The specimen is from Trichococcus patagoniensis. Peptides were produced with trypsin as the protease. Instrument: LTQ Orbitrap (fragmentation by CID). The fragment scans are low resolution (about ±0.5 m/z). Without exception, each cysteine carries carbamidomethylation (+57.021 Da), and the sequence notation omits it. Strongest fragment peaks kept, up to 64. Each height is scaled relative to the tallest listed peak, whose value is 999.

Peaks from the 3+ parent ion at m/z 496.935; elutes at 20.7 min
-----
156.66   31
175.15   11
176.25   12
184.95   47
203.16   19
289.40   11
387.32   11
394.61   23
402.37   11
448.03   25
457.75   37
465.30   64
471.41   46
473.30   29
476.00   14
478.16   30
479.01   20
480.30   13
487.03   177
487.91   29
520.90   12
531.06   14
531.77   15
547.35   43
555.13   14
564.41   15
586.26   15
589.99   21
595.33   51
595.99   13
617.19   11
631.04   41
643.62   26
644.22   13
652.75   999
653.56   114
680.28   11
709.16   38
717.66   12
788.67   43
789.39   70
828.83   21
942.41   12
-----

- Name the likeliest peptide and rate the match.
  ALDQSADKIVETAK - 99%

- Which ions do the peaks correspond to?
  b2 (184.95) | y7++ (394.61) | y4 (448.03) | y13+++ (473.30) | y5 (547.35) | y11++ (595.33) | y12++ (652.75)

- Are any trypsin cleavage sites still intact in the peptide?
  After K8; 1 in total.